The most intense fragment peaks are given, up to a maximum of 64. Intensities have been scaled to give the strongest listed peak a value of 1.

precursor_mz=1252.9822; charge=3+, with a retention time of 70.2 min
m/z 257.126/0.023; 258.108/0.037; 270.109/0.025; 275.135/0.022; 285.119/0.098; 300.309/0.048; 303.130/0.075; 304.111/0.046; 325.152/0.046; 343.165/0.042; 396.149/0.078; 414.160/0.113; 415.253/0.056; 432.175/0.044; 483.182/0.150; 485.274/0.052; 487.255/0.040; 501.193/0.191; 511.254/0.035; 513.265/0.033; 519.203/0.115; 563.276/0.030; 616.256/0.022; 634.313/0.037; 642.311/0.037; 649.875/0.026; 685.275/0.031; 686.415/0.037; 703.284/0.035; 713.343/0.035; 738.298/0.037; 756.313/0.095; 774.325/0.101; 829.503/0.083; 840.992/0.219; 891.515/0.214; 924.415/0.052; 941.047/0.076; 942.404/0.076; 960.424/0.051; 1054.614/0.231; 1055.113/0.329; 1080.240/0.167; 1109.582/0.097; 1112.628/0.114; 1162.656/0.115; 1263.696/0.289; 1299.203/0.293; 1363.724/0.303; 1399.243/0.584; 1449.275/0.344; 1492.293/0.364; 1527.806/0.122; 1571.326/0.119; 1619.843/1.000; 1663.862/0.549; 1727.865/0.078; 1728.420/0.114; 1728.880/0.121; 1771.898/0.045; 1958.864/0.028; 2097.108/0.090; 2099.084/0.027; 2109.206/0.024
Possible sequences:
* GSASESPSASVAEATTTDVQVTPTALLQLDREQIRK, almost certain
PTMs: none; Molecular formula: C157H266N46O60; Calculated monoisotopic mass: 3755.9177 Da; Precursor error: +1.9 ppm; Explained intensity: 70%; Bonds covered: 18 of 35; Source protein: Ribosomal L1 domain-containing protein 1 (Rsl1d1, Q8BVY0); Stretches of unproven order: G1-S4, S10-V11, T17-D18, V19-Q20, P23-L26, L27-D30, R31-I34, R35-K36
Interpreted peaks:
829.503	y_6
415.253	y_6++
649.875	y_10++
840.992	y_14++
891.515	y_15++
941.047	y_16++
1054.614	y_18++
1162.656	y_20++
1263.696	y_22++
1299.203	y_23++
1363.724	y_24++
1399.243	y_25++
1492.293	y_27++
1527.806	y_28++
1571.326	y_29++
1619.843	y_30++
303.130	b_4
432.175	b_5
519.203	b_6
616.256	b_7
703.284	b_8
774.325	b_9
960.424	b_11
1727.865	b_34++
285.119	b_4-H2O
414.160	b_5-H2O
501.193	b_6-H2O
685.275	b_8-H2O
756.313	b_9-H2O
942.404	b_11-H2O
1958.864	b_21-NH3
275.135	a_4
258.108	EQ internal
304.111	SES internal
513.265	PSASVA internal
1055.113	y_18++ isotope

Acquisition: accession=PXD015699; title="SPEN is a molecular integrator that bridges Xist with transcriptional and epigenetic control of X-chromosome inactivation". This one is from Mus musculus. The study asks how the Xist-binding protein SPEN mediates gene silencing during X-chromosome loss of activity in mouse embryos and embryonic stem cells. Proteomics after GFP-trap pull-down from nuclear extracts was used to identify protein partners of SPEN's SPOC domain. Experimental condition: material: nuclear extract; extract: GFP-trap immunoprecipitate. Digestion was done with trypsin. Instrument: Q Exactive HF-X (fragmentation by HCD).